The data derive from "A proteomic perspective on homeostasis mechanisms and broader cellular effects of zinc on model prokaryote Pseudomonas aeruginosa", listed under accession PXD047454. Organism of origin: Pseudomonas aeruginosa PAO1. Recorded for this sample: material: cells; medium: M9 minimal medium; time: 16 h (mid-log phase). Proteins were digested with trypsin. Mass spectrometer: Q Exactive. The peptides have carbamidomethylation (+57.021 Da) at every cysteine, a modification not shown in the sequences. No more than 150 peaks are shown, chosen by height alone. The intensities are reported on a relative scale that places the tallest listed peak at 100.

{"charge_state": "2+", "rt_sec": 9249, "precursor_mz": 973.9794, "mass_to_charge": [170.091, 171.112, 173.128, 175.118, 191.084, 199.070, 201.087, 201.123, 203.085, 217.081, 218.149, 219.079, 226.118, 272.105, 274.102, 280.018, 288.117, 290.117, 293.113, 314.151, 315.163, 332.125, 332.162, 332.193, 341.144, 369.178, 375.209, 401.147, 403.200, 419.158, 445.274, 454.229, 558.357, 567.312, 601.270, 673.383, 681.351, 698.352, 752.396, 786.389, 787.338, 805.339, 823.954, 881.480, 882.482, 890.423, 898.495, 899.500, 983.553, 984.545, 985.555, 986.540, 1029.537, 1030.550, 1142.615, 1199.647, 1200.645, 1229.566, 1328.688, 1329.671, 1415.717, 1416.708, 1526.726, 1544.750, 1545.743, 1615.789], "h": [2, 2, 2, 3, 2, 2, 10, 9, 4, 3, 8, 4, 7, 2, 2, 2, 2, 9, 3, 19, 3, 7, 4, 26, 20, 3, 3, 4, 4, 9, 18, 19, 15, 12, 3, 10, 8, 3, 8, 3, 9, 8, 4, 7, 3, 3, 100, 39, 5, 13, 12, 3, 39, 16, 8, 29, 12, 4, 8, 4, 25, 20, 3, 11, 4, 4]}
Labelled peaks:
| m/z | ion |
|---|---|
| 171.112 | int GL |
| 173.128 | a2 |
| 191.084 | int SM-CO |
| 199.070 | int ES-H2O |
| 201.087 | int AE |
| 201.123 | b2 |
| 203.085 | int MA |
| 217.081 | int ES |
| 218.149 | y2 |
| 219.079 | int SM |
| 226.118 | int PQ |
| 272.105 | int SMA-H2O |
| 274.102 | int SEG |
| 288.117 | int AES |
| 290.117 | int SMA |
| 314.151 | b3-H2O |
| 315.163 | y3-NH3 |
| 332.125 | int MAE |
| 332.162 | b3 |
| 332.193 | y3 |
| 341.144 | int PQD |
| 403.200 | b4 |
| 419.158 | int SMAE |
| 445.274 | y4 |
| 454.229 | int PQDL |
| 558.357 | y5 |
| 567.312 | int PQDLI |
| 601.270 | b6-H2O |
| 673.383 | y6 |
| 681.351 | int PQDLIN |
| 787.338 | b8-H2O |
| 805.339 | b8 |
| 881.480 | y8-NH3 |
| 882.482 | y8-NH3+i |
| 898.495 | y8 |
| 899.500 | y8+i |
| 1029.537 | y9 |
| 1142.615 | y10 |
| 1199.647 | y11 |
| 1200.645 | y11+i |
| 1328.688 | y12 |
| 1415.717 | y13 |
| 1526.726 | y14-H2O |
| 1544.750 | y14 |
| 1545.743 | y14+i |
| 1615.789 | b15 |
Matches:
- LSMAESEGLMPQDLINAK 99%
Modified residues: none | Molecular formula: C82H139N21O29S2 | Intensity explained: 83% | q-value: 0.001 | Protein: DNA-directed RNA polymerase subunit beta (rpoB, Q51561) | Taxon: Pseudomonas aeruginosa | Order taken from the database: L1-S2, P11-Q12, A17-K18